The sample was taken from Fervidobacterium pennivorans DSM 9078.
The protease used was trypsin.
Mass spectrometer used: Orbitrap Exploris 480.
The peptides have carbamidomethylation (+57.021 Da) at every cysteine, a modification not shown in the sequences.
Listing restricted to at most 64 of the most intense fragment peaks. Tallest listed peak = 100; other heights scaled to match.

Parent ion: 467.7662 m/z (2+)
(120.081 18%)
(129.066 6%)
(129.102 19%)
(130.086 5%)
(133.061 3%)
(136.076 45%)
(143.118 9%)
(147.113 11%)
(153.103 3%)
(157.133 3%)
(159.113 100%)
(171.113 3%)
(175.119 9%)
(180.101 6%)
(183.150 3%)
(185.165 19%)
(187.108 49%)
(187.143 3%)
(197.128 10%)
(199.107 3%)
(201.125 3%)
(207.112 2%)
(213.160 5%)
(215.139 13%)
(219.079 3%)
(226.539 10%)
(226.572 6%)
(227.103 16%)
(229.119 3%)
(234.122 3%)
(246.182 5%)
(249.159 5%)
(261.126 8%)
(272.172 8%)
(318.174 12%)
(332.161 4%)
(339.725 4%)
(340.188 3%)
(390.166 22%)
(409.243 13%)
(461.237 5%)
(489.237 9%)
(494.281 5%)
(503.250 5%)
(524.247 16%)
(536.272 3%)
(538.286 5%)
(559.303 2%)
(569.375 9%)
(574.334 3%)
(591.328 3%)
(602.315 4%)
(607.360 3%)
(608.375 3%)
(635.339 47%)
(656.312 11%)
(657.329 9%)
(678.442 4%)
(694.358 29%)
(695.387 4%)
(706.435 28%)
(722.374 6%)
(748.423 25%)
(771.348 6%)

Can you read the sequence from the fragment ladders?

Precursor (2+) at m/z 467.7662: neutral mass 933.518 Da.

y ions in order from the C-terminus, measured from water plus a proton (19.018):
y1 147.113: +128.095 = K
y2 246.182: +99.069 = V
y3 409.243: +163.061 = Y
y4 538.286: +129.043 = E
y5 635.339: +97.053 = P
y6 748.423: +113.084 = L/I
The whole peptide (MH+) lies 186.10 above the last y ion, matching possibly S + V

Putting the steps together: [gap 186.10]LPEYVK. This is not a full sequence. Any L could be I.

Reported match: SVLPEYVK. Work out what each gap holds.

The gap of 186.10 is SV, calculated 186.100.
Calculated mass 933.517 Da; observed 933.518 Da.

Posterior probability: 0.99
Fragment matches: {"y1-H2O": 129.102, "y1-NH3": 130.086, "immonium Y": 136.076, "y1": 147.113, "a2": 159.113, "int. VL-CO": 185.165, "b2": 187.108, "int. PE-CO": 199.107, "int. VL": 213.160, "int. PE": 227.103, "y2": 246.182, "y5^2": 318.174, "int. LPE": 340.188, "int. PEY": 390.166, "y3": 409.243, "int. PEYV": 489.237, "int. LPEY": 503.250, "y4": 538.286, "y5": 635.339, "y6": 748.423}